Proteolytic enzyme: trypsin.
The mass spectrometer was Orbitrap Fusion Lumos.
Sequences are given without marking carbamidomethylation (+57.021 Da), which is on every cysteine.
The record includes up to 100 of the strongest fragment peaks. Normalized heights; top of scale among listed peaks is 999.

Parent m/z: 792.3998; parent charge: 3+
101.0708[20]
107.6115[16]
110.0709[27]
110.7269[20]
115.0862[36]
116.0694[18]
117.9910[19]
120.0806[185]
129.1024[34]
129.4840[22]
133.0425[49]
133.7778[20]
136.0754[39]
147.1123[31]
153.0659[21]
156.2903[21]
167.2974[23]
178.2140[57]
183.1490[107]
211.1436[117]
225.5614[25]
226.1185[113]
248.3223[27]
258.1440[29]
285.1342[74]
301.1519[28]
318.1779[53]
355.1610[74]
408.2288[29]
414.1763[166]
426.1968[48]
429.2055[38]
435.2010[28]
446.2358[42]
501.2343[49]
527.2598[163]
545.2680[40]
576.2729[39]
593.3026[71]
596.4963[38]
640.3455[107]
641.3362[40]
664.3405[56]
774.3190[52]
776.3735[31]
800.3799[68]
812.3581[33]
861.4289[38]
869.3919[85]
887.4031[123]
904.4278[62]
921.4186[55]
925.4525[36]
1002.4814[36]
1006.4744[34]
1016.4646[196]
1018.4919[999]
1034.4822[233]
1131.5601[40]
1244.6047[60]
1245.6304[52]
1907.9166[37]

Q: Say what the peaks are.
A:
1018.49 y9
1034.48 b8
1016.46 b8-18
120.08 Imm-F
414.18 b3
527.26 b4
887.40 b7
211.14 internal PL
226.12 internal PQ
183.15 internal PL-28
640.35 b5
869.39 b7-18
285.13 b2
355.16 internal PQE
593.30 y5
800.38 b6
1244.60 b10
664.34 y6
318.18 y3
133.04 Imm-C(cam)
501.23 y9-17^2+
426.20 internal PQEA
446.24 y4
576.27 y5-17
429.21 y4-17
129.10 y1-18
1006.47 a8
147.11 y1
435.20 b7-18^2+
301.15 y3-17
110.07 Imm-H
101.07 Imm-Q

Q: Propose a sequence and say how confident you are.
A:
1. FHEILCSFPLIPQEAFQNGK (almost certain, 99%)

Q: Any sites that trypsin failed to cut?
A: It has none.

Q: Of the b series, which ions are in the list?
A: b2, b3, b4, b5, b6, b7, b8 and b10.

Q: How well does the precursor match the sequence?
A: The theoretical m/z is 792.3999, which gives an error of -0.2 ppm.